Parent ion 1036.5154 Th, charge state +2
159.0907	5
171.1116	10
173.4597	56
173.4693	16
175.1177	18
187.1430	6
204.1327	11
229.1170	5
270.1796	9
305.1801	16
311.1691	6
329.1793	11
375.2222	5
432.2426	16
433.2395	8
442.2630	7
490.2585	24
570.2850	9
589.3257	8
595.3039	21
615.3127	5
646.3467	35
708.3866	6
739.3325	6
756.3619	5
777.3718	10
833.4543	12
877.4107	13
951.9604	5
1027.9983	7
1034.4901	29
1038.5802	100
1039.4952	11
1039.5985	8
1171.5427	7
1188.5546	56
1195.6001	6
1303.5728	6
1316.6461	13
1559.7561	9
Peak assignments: y2 at 204.1327, y3 at 305.1801, y4 at 433.2395, y5 at 490.2585, y6 at 589.3257, y8 at 877.4107, y11 at 1188.5546, y12 at 1316.6461, y14 at 1559.7561, b2 at 171.1116, b3 at 270.1796, b6 at 570.2850, b7 at 756.3619, b11 at 1195.6001, y11-NH3 at 1171.5427, b7-NH3 at 739.3325, p-NH3++ at 1027.9983, immonium W at 159.0907
First choice: AVVENGWKPVDC[+57.0215]QVGQTGK
Match probability: 0.99
Modifications: carbamidomethylation on C12
Formula: C89H142N26O29S
Monoisotopic mass: 2071.0157 Da
Explained intensity: 36%
Cleavages seen: 12 of 18
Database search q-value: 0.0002
Residues the ladder does not order: A1-V2, E4-N5, P9-D11, C12-Q13, G18-K19

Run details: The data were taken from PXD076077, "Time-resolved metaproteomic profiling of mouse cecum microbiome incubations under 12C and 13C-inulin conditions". Proteins were subjected to digestion with trypsin. The peptide ions were fragmented by HCD; the mass spectrometer was Orbitrap Fusion.